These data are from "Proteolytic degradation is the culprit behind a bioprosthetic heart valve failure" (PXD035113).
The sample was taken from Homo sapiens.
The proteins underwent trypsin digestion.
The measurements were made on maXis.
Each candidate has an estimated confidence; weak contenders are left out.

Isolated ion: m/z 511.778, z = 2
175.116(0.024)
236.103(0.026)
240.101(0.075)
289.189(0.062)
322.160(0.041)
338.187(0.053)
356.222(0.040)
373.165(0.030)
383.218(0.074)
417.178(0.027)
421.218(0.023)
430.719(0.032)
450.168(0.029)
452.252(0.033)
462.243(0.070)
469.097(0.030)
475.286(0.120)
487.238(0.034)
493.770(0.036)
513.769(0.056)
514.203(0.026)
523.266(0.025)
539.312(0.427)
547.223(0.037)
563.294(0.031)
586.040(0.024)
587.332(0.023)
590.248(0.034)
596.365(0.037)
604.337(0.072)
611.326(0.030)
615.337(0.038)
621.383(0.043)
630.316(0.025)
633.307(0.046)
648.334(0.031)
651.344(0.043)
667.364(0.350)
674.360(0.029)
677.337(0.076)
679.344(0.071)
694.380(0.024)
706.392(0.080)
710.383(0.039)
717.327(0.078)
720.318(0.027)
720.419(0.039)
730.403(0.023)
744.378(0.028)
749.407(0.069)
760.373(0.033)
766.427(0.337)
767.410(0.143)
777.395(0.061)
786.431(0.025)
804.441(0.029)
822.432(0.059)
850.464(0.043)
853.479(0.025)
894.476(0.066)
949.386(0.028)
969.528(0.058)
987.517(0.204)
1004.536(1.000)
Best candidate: QQVQGVHAR (confidence 0.99)
PTMs: none
Chemical formula: C42H71N17O13
Backbone bonds with an ion: 7 of 8
Source protein: Secreted phosphoprotein 24 (SPP2, Q13103)
Position in protein: 125-133
Observed mass: 1021.541 Da
Specificity: one end was not made by the enzyme
Identified fragments:
175.116,y(1)+
240.101,b(2)-NH3+
338.187,b(3)-H2O+
383.218,y(3)+
523.266,b(5)-H2O+
539.312,y(5)+
667.364,y(6)+
749.407,y(7)-NH3+
760.373,b(7)-NH3+
766.427,y(7)+
777.395,b(7)+
894.476,y(8)+